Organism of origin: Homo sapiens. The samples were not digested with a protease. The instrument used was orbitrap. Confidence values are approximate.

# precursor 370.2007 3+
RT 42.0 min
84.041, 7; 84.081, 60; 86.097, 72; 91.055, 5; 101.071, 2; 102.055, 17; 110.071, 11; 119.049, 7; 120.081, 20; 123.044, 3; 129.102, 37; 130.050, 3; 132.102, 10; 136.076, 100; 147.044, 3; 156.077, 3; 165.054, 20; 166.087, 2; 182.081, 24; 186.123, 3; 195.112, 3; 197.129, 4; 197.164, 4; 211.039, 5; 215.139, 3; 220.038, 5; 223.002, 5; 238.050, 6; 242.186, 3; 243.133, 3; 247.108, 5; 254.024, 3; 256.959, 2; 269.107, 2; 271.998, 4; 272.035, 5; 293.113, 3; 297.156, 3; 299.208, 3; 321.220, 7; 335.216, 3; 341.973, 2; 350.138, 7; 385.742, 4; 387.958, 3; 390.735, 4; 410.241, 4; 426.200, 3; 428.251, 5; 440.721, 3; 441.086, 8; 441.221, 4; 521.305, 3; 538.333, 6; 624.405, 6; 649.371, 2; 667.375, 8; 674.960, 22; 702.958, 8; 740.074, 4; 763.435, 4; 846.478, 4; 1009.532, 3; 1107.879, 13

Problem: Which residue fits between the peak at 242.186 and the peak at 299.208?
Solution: Delta = 57.022; match: glycine (G) (residue mass 57.021).

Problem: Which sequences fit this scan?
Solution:
  KLGKEIEEY 95%

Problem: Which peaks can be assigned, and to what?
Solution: {"84.08": "imm. K-NH3", "86.10": "imm. L/I", "102.06": "imm. E", "136.08": "imm. Y", "182.08": "y(1)", "242.19": "b(2)", "293.11": "y(2)-H2O", "299.21": "b(3)", "335.22": "b(6)^2+", "390.74": "b(7)-H2O^2+", "428.25": "int. LGKE", "538.33": "b(5)-H2O"}

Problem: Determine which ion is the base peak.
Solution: m/z 136.076 is imm. Y: the immonium ion of tyrosine.

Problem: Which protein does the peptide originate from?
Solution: Exosome RNA helicase MTR4 (MTREX, P42285), residues 635 to 643.

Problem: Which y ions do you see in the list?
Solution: y1.